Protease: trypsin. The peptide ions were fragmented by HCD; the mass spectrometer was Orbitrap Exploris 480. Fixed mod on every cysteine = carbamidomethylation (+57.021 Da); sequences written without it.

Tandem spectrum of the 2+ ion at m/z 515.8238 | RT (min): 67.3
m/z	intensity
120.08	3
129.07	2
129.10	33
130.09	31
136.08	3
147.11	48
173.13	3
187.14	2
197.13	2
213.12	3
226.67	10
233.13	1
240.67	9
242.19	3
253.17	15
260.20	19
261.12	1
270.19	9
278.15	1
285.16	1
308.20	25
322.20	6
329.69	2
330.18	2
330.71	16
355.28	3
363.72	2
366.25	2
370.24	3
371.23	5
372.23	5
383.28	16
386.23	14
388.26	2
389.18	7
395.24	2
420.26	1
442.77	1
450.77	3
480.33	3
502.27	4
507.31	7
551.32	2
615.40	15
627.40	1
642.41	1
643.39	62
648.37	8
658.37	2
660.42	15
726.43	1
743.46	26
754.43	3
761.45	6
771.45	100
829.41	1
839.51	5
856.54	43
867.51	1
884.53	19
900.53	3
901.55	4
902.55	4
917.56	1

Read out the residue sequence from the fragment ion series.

The uncharged mass of the precursor at m/z 515.8238 (2+) is 1029.633 Da.

Reading the y ions from the C-terminus, with water plus a proton (19.018) as the start:
y1 147.11: +128.09 = K
y2 260.20: +113.09 = L/I
y3 388.26: +128.06 = Q
y4 551.32: +163.06 = Y
y5 648.37: +97.05 = P
y6 761.45: +113.08 = L/I
y7 917.56: +156.11 = R
Last y ion to MH+: 113.08 = L/I

b series, read from the N-terminus, starting from a proton (1.007):
b2 270.19: +269.18 = possibly L/I + R (order not shown)
b3 383.28: +113.09 = L/I
b4 480.33: +97.05 = P
b5 643.39: +163.06 = Y
b6 771.45: +128.06 = Q
b7 884.53: +113.08 = L/I
From: last b ion; to: whole peptide (MH+ - H2O); difference: 128.10 = K

It matches LRLPYQIK, which is 1029.634 Da by calculation. The ladders do not distinguish L from I.

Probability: 0.99
Assigned peaks: [(129.10, "y1-H2O+"), (130.09, "y1-NH3+"), (136.08, "Y immonium"), (147.11, "y1+"), (233.13, "int. PY-CO"), (240.67, "b4++"), (242.19, "y2-H2O+"), (253.17, "b2-NH3+"), (260.20, "y2+"), (261.12, "int. PY"), (270.19, "b2+"), (322.20, "b5++"), (355.28, "a3+"), (366.25, "b3-NH3+"), (370.24, "y3-H2O+"), (371.23, "y3-NH3+"), (383.28, "b3+"), (386.23, "b6++"), (388.26, "y3+"), (389.18, "int. PYQ"), (442.77, "b7++"), (450.77, "y7-NH3++"), (480.33, "b4+"), (502.27, "int. LPYQ"), (507.31, "precursor-NH3++"), (551.32, "y4+"), (615.40, "a5+"), (643.39, "b5+"), (648.37, "y5+"), (743.46, "a6+"), (754.43, "b6-NH3+"), (761.45, "y6+"), (771.45, "b6+"), (856.54, "a7+"), (867.51, "b7-NH3+"), (884.53, "b7+"), (900.53, "y7-NH3+"), (917.56, "y7+")]